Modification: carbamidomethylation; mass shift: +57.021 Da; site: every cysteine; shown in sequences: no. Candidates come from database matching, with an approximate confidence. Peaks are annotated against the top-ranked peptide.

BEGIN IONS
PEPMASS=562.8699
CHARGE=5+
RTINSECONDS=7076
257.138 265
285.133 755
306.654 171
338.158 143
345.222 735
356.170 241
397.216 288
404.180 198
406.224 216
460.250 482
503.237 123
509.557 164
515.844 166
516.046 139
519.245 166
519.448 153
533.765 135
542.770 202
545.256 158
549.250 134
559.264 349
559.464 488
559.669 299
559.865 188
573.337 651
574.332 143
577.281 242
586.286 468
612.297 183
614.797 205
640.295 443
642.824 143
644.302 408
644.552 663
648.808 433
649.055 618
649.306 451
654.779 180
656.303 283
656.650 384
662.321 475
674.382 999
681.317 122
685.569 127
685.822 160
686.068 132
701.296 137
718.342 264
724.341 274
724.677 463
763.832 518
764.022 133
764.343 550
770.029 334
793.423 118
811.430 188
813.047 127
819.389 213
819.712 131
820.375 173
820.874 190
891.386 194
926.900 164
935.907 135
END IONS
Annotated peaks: 257.138 -> int(FH-CO) | 285.133 -> int(FH) | 338.158 -> b3-H2O | 345.222 -> y3 | 356.170 -> b3 | 397.216 -> y7-H2O++ | 406.224 -> y7++ | 460.250 -> y4 | 503.237 -> b4 | 509.557 -> b12+++ | 519.245 -> y22^5 | 519.448 -> y22^5 isotope | 533.765 -> y10-H2O++ | 542.770 -> y10++ | 559.264 -> precursor-H2O^5 | 559.464 -> precursor-NH3^5 | 559.669 -> precursor-NH3^5 isotope | 559.865 -> precursor-NH3^5 2nd isotope | 573.337 -> y5 | 577.281 -> y11-H2O++ | 586.286 -> y11++ | 612.297 -> a5 | 640.295 -> b5 | 642.824 -> y12++ | 662.321 -> y18+++ | 674.382 -> y6 | 724.341 -> y19+++ | 724.677 -> y19+++ isotope | 763.832 -> b12++ | 770.029 -> y20+++ | 793.423 -> y7-H2O | 811.430 -> y7 | 820.375 -> b13++ | 820.874 -> b13++ isotope | 926.900 -> b16-H2O++ | 935.907 -> b16++
Likeliest peptide: AFHFHWGGRDWELSGSEHTIDGIR, very high
Modified residues: none
Monoisotopic mass: 2809.3109 Da
Mass error: +0.8 ppm
Share of listed intensity explained: 62%
Bonds covered: 14 of 23
Measured neutral mass: 2809.313 Da
Stretches of unproven order: A1-F2, G7-E12, G15-S16, G22-R24

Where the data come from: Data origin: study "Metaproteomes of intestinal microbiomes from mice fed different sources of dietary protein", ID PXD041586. Conditions of this sample: strain: C57BL/6J; material: feces; treatment: 20% casein protein diet. Protein digestion was performed with trypsin. The measurements used Q Exactive HF as the mass spectrometer and HCD for fragmentation.